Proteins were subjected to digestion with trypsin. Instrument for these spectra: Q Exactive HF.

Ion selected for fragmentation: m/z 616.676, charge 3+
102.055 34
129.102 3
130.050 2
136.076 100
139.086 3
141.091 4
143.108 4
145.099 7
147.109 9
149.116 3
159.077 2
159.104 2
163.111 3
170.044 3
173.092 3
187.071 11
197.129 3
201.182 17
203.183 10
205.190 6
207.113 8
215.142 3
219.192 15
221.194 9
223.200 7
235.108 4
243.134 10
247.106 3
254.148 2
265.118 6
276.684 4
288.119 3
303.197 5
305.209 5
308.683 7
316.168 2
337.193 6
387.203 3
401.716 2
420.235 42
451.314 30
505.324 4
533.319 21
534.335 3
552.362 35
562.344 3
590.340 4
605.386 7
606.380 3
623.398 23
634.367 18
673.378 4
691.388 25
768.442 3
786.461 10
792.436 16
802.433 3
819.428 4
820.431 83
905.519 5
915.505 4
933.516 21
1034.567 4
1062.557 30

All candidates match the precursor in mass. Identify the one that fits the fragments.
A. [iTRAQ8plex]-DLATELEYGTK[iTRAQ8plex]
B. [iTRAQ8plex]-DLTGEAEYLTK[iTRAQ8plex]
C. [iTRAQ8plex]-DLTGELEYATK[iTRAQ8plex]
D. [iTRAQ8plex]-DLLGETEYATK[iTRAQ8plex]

Choose C, [iTRAQ8plex]-DLTGELEYATK[iTRAQ8plex]. Tally of matched b and y ions: 5 for A, 8 for B, 13 for C and 10 for D.

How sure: 0.99
Ion assignments: 102.055 is immonium E; 136.076 is immonium Y; 173.092 is int. AT; 187.071 is int. GE; 207.113 is int. YA-CO; 235.108 is int. YA; 243.134 is int. EL; 276.684 is y(2)^2+; 288.119 is int. TGE; 303.197 is y(3)-H2O^2+; 305.209 is whole tag; 420.235 is b(1); 451.314 is y(1); 505.324 is a(2); 533.319 is b(2); 552.362 is y(2); 605.386 is y(3)-H2O; 623.398 is y(3); 634.367 is b(3); 673.378 is b(4)-H2O; 691.388 is b(4); 768.442 is y(4)-H2O; 786.461 is y(4); 792.436 is a(5); 820.431 is b(5); 905.519 is a(6); 915.505 is y(5); 933.516 is b(6); 1034.567 is a(7); 1062.557 is b(7)